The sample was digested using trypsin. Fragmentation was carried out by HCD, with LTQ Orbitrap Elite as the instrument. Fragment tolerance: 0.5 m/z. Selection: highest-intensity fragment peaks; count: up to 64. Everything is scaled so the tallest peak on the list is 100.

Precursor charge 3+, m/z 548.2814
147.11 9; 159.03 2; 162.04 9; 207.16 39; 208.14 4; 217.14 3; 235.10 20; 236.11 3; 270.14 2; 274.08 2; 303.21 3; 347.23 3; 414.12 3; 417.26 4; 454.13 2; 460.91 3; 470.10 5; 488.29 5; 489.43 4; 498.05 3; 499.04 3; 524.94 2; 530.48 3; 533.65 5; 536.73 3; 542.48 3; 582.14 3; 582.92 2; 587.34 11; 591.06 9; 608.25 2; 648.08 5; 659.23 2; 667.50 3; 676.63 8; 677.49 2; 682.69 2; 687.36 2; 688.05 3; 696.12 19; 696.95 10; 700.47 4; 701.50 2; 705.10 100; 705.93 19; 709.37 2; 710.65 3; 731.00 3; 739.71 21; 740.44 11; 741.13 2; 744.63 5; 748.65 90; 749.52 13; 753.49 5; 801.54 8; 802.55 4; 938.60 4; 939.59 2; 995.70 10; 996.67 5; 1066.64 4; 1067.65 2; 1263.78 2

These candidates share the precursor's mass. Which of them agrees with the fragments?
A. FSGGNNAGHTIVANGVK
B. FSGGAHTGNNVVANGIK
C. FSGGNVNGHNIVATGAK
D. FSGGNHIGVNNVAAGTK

FSGGNNAGHTIVANGVK, labeled A.

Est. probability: 0.99
Annotation:
  147.11 y1+
  207.16 a2+
  217.14 b2-H2O+
  235.10 b2+
  274.08 b3-H2O+
  303.21 y3+
  417.26 y4+
  488.29 y5+
  587.34 y6+
  591.06 y12++
  676.63 y14++
  687.36 b8-H2O+
  696.12 y15-H2O++
  700.47 y7+
  701.50 y7+ iso1
  705.10 y15++
  748.65 y16++
  801.54 y8+
  802.55 y8+ iso1
  938.60 y9+
  939.59 y9+ iso1
  995.70 y10+
  996.67 y10+ iso1
  1066.64 y11+
  1067.65 y11+ iso1